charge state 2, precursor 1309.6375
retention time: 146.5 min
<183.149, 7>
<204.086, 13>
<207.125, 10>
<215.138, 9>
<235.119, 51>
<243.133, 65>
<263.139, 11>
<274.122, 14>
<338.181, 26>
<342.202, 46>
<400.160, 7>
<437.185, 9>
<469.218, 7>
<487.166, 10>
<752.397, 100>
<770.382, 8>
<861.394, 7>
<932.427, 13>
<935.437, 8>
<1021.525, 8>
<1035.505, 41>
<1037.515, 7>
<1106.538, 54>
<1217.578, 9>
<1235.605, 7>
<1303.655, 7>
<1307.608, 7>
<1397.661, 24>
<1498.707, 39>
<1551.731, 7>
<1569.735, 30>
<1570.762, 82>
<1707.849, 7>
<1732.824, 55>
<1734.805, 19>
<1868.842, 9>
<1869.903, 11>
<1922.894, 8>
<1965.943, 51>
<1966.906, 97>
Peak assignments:
* 338.181 = y2 +YR
* 752.397 = y6
* 1035.505 = y9 +PAD
* 1106.538 = y10 +A
* 1397.661 = y12 +YQ
* 1498.707 = y13 +T
* 1569.735 = y14 +A
* 1732.824 = y15 +Y
* 1869.903 = y16 +H
* 935.437 = y16^2
* 1966.906 = y17 +P
* 243.133 = b2 +IE
* 342.202 = b3 +V
* 1217.578 = y11-NH3
* 1551.731 = y14-H2O
* 1734.805 = b15-NH3
* 215.138 = a2
* 207.125 = int. PH-CO
* 235.119 = int. PH
* 263.139 = int. VY
* 469.218 = int. PHYA
Peptide matches:
1. IEVYFPHYATYQAPADTLAEYR, 99%
Modified residues: none
Calculated monoisotopic mass: 2617.2489 Da
Error: +4.4 ppm
Bonds covered: 12 of 21
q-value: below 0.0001
Neutral mass: 2617.260 Da
Residues the ladder does not order: I1-E2, Y4-F5, Y11-Q12, P14-D16, T17-E20, Y21-R22

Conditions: The sample was sourced from Schistosoma mansoni. Conditions of this sample: material: male posterior third (back end); time: adult, 45 days after mouse infection; sex: male. Digest: trypsin.